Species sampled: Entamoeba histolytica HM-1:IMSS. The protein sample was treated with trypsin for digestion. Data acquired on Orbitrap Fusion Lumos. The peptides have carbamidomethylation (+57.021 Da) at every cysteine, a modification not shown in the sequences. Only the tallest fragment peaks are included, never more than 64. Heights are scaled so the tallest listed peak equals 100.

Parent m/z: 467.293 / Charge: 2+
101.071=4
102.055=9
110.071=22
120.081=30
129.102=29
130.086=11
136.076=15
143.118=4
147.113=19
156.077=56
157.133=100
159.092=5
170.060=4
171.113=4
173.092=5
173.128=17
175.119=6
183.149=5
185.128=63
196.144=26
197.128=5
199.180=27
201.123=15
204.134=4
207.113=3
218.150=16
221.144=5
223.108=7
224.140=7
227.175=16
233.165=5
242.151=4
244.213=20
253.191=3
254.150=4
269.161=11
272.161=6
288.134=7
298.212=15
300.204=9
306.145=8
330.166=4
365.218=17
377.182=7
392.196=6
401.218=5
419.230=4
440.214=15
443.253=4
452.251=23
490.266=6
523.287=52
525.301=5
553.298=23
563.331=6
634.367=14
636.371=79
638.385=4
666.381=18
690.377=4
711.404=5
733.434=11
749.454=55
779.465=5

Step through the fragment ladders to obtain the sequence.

The 2+ precursor at m/z 467.293 corresponds to a neutral mass of 932.571 Da.

With water plus a proton (19.018) as the starting point, the y ladder from the C-terminus reads:
y1 147.113: +128.095 = K
y2 218.150: +71.037 = A
y3 365.218: +147.068 = F
y4 452.251: +87.033 = S
y5 523.287: +71.036 = A
y6 636.371: +113.084 = L/I
y7 749.454: +113.083 = L/I
MH+ minus the last y ion: 184.12 = a gap that may be A + L/I (this step gives no order)

b series | from N-terminus | start H+ (1.007):
b2 185.128: +184.121 = a gap that may be A + L/I (this step gives no order)
b3 298.212: +113.084 = L/I

What the steps support is [gap 184.121]LLASFAK; they leave the rest open. Any L could be I.

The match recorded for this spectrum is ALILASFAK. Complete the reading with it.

184.121 = AL (calculated 184.121)
The whole peptide comes to 932.570 Da, against 932.571 measured.

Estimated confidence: firm
Peak assignments: {"y1": 147.113, "y2": 218.150, "y3": 365.218, "y4": 452.251, "y5": 523.287, "y6": 636.371, "y7": 749.454, "b2": 185.128, "b3": 298.212, "y1-H2O": 129.102, "y1-NH3": 130.086, "y2-NH3": 201.123, "a2": 157.133, "int. LI-CO": 199.180, "int. LI": 227.175, "int. LAS-H2O": 254.150, "int. LAS": 272.161, "int. ASF-H2O": 288.134, "int. ASF": 306.145, "int. ASFA": 377.182, "int. LASF": 419.230, "imm. F": 120.081}